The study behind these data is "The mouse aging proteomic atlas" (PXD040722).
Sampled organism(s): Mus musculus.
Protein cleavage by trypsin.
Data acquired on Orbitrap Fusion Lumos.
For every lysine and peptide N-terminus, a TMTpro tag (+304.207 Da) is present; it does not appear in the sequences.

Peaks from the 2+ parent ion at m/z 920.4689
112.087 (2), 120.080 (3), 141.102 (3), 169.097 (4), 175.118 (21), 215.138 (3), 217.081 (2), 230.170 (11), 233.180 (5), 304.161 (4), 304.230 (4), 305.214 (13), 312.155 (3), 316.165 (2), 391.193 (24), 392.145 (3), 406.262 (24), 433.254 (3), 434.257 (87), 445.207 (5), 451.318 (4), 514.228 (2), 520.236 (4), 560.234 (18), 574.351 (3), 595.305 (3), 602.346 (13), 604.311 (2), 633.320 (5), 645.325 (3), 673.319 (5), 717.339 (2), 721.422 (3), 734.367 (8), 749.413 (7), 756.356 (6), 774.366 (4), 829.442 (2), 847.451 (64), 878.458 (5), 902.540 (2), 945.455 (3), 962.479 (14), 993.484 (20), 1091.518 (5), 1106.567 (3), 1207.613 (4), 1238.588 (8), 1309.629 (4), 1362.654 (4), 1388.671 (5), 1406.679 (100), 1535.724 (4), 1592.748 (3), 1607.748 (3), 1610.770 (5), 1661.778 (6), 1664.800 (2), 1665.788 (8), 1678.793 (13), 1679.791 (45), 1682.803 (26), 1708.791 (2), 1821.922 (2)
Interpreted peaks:
  175.118 y(1) +R
  304.161 y(2) +E
  391.193 y(3) +S
  520.236 y(4) +E
  633.320 y(5) +L
  734.367 y(6) +T
  847.451 y(7) +I
  962.479 y(8) +D
  1091.518 y(9) +E
  1238.588 y(10) +F
  1309.629 y(11) +A
  1406.679 y(12) +P
  434.257 b(1) +E
  602.346 b(3) +PA
  749.413 b(4) +F
  878.458 b(5) +E
  993.484 b(6) +D
  1106.567 b(7) +I
  1207.613 b(8) +T
  717.339 y(6)-NH3
  829.442 y(7)-H2O
  945.455 y(8)-NH3
  1388.671 y(12)-H2O
  406.262 a(1)
  574.351 a(3)
  721.422 a(4)
  141.102 int PA-CO
  169.097 int PA
  215.138 int IT
  217.081 int ES
  316.165 int PAF
  392.145 int FED
  445.207 int PAFE
  560.234 int PAFED
  673.319 int PAFEDI
  112.087 R-NH3 immonium
  120.080 F immonium
  305.214 intact tag
Best hit: EPAFEDITLESER
Confidence: 0.99
Could also be: none
Modifications: only the fixed ones
Formula: C74[13C]7H127N17[15N]2O29
Precursor error: +0.5 ppm
Backbone bonds with an ion: 12 of 12
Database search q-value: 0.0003
From protein: Pre-mRNA-processing factor 40 homolog A (Prpf40a, Q9R1C7)
Species: Mus musculus
Measured neutral mass: 1838.923 Da
Order taken from the database: none